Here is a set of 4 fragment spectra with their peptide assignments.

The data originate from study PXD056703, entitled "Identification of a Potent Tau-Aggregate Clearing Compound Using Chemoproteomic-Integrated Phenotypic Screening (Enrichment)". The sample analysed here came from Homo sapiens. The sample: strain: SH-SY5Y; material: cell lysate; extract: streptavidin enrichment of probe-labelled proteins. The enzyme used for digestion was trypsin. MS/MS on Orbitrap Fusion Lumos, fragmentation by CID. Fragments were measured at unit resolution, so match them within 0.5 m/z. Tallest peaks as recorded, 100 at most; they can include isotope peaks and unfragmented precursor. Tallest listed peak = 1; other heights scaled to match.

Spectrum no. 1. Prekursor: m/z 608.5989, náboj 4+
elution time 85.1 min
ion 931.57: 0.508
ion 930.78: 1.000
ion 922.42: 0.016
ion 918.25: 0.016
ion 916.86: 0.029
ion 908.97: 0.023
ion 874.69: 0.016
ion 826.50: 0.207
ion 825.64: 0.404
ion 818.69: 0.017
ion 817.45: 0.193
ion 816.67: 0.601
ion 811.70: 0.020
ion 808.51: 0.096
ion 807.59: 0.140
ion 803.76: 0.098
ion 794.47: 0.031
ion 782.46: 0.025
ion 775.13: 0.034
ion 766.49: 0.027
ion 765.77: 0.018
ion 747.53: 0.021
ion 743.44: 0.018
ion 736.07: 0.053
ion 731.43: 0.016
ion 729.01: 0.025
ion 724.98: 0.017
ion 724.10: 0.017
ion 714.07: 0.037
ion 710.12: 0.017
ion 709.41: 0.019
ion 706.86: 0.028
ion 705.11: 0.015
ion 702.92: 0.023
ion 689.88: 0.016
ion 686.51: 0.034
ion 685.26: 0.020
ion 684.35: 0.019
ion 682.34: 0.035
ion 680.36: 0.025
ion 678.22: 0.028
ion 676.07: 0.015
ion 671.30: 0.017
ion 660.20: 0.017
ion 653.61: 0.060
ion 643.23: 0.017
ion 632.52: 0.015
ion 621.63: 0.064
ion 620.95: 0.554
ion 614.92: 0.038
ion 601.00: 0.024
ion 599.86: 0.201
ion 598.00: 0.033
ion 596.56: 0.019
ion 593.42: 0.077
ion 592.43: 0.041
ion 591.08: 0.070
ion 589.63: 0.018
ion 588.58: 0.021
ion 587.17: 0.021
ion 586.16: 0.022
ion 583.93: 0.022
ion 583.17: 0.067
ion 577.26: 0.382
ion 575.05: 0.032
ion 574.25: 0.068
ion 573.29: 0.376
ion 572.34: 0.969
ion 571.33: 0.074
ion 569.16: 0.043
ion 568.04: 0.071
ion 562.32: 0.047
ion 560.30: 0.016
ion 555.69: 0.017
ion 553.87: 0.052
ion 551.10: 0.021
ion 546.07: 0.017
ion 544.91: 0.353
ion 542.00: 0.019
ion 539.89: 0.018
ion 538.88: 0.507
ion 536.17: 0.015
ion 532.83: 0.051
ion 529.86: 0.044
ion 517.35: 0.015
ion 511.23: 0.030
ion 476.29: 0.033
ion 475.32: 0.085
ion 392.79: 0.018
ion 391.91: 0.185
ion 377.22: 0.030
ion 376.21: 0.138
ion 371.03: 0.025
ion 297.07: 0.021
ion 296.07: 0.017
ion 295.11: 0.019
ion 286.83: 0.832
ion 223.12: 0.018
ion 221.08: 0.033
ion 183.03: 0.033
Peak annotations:
  930.78 b17 2+
  572.34 y3
  286.83 y3 2+
  620.95 b17 3+
  825.64 b15 2+
  573.29 y3 M+1
  391.91 y5 2+
  376.21 y1
  475.32 y2
  476.29 y2 M+1
  377.22 y1 M+1
  782.46 y5
ID: LLHYLGHVM(ox)VNGPTTPIPVK(tmt)
ID confidence: almost certain, 99%
Runners-up: none

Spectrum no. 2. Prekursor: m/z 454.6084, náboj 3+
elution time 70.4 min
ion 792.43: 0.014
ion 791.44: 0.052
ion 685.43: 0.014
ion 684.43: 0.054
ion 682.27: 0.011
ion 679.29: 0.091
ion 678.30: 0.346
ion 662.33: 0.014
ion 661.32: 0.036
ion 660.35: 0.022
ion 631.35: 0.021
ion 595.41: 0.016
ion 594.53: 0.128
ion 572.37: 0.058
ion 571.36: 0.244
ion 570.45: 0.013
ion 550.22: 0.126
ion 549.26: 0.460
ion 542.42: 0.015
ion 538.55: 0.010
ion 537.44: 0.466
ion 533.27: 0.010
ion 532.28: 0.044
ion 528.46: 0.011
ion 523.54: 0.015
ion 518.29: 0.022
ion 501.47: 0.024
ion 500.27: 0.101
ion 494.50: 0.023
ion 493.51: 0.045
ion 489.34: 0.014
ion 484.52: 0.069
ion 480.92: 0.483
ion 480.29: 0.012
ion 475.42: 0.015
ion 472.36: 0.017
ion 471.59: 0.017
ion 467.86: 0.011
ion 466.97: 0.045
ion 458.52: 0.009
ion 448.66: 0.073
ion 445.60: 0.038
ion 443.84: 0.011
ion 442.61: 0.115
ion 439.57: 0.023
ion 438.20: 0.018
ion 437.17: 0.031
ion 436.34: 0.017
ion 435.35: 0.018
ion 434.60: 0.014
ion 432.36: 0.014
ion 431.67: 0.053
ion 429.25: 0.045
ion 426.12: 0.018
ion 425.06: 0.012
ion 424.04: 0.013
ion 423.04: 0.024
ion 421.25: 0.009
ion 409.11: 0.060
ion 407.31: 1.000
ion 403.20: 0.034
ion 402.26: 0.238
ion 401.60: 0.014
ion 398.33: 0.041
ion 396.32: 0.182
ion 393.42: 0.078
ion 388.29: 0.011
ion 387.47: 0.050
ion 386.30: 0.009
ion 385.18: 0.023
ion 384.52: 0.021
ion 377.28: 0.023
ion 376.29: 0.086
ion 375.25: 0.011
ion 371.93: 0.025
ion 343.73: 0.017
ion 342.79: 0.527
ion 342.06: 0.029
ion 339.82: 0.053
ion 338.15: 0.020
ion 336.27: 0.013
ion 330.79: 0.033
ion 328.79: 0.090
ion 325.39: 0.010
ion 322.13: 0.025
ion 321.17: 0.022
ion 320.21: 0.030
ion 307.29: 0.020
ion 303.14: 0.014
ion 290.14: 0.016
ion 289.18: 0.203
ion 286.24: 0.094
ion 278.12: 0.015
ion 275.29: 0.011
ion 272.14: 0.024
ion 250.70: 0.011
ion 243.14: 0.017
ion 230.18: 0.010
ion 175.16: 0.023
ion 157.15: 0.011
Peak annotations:
  407.31 b6 2+
  342.79 b5 2+
  480.92 b7 2+
  537.44 b8 2+
  549.26 y4
  678.30 y5
  571.36 b4
  402.26 y3
  289.18 y2
  396.32 y6 2+
  594.53 b9 2+
  550.22 y4 M+1
  500.27 b3
  286.24 b4 2+
  679.29 y5 M+1
  572.37 b4 M+1
  684.43 b5
  339.82 y5 2+
  791.44 y6
  429.25 b2
  532.28 y4-NH3
  403.20 y3 M+1
  272.14 y2-NH3
  501.47 b3 M+1
  175.16 y1
  385.18 y3-NH3
  660.35 y5-H2O
  792.43 y6 M+1
  685.43 b5 M+1
  533.27 y4-NH3 M+1
ID: K(tmt)AAALEFLNR
ID confidence: highly likely, 85%
Runners-up: (tmt)-KAAALEFLNR (less likely, 15%)
Localization is not certain.

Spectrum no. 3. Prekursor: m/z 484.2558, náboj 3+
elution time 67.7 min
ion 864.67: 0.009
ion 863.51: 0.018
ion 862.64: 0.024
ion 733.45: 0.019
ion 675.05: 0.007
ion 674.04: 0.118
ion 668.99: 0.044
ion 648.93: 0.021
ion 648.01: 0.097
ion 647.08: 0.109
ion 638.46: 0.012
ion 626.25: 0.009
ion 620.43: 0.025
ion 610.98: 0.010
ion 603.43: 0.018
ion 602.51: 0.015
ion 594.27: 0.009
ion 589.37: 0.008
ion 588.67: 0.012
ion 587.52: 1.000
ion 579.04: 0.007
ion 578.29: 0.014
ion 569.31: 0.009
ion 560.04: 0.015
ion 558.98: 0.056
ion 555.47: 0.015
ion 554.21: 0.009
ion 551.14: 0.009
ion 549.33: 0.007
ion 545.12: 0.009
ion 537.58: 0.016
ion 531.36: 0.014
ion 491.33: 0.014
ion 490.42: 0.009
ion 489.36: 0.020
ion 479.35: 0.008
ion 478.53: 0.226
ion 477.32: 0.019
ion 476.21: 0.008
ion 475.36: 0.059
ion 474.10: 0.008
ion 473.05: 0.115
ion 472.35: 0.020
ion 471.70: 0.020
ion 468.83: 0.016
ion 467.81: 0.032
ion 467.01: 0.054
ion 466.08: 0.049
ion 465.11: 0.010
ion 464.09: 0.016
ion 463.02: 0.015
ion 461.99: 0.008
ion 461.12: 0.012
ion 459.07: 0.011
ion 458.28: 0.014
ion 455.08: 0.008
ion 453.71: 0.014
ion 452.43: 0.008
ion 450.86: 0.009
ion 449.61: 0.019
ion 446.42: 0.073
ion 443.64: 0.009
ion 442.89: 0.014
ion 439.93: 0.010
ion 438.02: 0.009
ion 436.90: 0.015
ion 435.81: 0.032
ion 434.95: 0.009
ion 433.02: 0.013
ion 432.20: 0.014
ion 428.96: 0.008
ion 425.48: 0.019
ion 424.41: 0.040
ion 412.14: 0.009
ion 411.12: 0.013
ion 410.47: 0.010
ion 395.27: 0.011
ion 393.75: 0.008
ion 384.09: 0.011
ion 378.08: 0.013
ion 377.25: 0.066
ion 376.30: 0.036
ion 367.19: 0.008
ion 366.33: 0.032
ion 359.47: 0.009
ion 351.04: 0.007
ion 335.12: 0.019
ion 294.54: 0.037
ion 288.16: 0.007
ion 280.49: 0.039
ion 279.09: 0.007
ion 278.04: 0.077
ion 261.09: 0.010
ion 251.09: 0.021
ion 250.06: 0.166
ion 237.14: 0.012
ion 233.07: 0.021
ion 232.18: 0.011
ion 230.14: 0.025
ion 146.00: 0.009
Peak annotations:
  587.52 y8 2+
  478.53 p-H2O 3+
  250.06 a2
  278.04 b2
  446.42 y9 3+
  558.98 y7 2+
  668.99 y9 2+
  376.30 y1
  435.81 y5 2+
  620.43 y3
ID: NYGFVHIEDK(tmt)
ID confidence: almost certain, 99%
Runners-up: none

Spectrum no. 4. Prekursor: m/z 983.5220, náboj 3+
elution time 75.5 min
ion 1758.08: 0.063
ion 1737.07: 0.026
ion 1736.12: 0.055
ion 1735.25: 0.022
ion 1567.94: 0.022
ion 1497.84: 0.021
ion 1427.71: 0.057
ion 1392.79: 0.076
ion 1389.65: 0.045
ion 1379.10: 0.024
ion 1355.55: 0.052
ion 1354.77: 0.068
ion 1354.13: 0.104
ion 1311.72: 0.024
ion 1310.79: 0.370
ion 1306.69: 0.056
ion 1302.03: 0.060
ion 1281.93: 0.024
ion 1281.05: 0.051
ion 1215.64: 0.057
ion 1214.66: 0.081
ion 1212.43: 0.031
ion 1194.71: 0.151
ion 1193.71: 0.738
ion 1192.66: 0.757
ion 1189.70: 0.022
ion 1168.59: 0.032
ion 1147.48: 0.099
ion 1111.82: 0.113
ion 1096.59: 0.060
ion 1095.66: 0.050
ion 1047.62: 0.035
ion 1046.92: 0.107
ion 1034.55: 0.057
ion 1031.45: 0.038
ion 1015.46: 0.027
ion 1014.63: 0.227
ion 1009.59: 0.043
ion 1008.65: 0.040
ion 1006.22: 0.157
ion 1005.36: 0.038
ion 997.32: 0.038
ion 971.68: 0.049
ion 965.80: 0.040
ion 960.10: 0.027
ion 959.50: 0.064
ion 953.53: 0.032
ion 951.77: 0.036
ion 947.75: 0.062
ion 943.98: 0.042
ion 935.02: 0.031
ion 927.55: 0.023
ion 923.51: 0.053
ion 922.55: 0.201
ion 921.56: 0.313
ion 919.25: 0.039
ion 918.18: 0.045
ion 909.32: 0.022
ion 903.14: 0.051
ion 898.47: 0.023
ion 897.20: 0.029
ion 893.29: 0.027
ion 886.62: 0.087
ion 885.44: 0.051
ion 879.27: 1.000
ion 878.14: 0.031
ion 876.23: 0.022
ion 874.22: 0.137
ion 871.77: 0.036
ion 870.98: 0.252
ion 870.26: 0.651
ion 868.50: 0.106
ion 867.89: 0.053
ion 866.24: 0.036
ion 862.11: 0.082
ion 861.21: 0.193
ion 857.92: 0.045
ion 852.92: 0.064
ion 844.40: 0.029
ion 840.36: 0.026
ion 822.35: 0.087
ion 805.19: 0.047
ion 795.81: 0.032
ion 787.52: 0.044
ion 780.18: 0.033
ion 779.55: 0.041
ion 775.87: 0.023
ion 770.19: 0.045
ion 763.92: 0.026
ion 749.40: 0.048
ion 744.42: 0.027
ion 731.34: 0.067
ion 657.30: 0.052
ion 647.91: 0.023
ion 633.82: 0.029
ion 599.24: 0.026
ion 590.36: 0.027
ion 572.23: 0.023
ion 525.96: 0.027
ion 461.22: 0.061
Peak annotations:
  879.27 b15 2+
  1192.66 y11
  870.26 b15-H2O 2+
  921.56 y8
  1014.63 b18 2+
  922.55 y8 M+1
  874.22 y23 3+
  1046.92 y18 2+
  1354.13 y24 2+
  822.35 b14 2+
  1214.66 b9
  1392.79 y13
  1215.64 b9 M+1
  657.30 b6
  1095.66 y10
  1008.65 y9
  840.36 b8-NH3
  927.55 b16 2+
ID: NQSPTEAEK(tmt)PASSSLPSSPPPQLLTR
ID confidence: almost certain, 99%
Runners-up: none